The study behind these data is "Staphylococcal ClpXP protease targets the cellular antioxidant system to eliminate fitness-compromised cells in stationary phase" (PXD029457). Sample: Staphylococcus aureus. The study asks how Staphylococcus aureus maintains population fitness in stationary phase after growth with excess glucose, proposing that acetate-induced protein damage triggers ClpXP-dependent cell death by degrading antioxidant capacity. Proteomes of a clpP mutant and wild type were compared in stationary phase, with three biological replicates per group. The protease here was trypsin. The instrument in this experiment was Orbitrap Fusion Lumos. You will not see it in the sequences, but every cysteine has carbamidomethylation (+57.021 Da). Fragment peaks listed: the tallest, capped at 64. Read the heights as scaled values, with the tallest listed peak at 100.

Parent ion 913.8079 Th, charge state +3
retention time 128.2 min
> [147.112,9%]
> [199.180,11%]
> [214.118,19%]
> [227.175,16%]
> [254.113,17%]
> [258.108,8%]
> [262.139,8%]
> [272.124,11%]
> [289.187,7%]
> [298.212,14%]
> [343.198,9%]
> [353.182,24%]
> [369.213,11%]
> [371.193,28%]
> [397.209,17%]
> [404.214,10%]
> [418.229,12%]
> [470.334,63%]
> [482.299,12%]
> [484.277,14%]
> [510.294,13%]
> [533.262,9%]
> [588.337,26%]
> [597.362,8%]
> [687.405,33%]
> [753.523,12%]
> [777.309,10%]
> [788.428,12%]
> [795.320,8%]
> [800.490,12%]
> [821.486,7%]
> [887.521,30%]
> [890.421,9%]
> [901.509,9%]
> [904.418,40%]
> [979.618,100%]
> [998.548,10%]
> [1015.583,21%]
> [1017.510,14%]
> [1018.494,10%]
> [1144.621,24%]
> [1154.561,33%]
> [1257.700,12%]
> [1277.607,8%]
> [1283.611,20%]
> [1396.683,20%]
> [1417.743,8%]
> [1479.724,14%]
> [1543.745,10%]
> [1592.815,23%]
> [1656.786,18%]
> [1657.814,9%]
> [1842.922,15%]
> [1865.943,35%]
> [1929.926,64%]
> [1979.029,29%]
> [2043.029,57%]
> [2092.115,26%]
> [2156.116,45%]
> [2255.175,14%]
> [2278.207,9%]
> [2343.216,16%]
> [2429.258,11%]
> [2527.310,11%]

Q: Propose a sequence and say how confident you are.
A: VNPSSVILSSVLM[Oxidation]LEHLGWQEAADK 99%

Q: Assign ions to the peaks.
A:
* 147.112 = y1
* 214.118 = b2
* 254.113 = internal-PSS-H2O
* 258.108 = internal-AAD
* 262.139 = y2
* 272.124 = internal-PSS
* 371.193 = internal-PSSV
* 404.214 = y4
* 484.277 = internal-PSSVI
* 533.262 = y5
* 597.362 = internal-PSSVIL
* 904.418 = y8
* 1017.510 = y9
* 1154.561 = y10
* 1283.611 = y11
* 1396.683 = y12
* 1479.724 = y13-CH4SO
* 1543.745 = y13
* 1592.815 = y14-CH4SO
* 1656.786 = y14
* 1842.922 = y16
* 1865.943 = y17-CH4SO
* 1929.926 = y17
* 1979.029 = y18-CH4SO
* 2043.029 = y18
* 2092.115 = y19-CH4SO
* 2156.116 = y19
* 2255.175 = y20
* 2278.207 = y21-CH4SO
* 2429.258 = y22

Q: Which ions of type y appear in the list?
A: y1, y2, y4, y5, y8, y9, y10, y11, y12, y13, y14, y16, y17, y18, y19, y20 and y22.

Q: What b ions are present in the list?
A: b2.

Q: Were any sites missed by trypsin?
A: Missed cleavages: none.